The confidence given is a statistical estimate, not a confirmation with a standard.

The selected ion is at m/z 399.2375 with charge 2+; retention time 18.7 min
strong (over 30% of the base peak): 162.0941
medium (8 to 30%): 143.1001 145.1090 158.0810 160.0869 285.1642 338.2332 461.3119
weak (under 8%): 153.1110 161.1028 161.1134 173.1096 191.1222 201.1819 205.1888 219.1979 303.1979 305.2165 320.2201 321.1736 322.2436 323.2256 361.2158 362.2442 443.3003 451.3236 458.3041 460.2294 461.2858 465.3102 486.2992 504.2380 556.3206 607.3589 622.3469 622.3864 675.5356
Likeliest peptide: no peptide assigned
Measured neutral mass: 796.460 Da

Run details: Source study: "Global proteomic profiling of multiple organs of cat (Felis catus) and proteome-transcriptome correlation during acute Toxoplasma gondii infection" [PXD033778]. Derived from Felis catus. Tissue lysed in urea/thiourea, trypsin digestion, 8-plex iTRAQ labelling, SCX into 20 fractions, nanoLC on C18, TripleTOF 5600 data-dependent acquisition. Protease for the digest: trypsin. The spectra were recorded on TripleTOF 5600.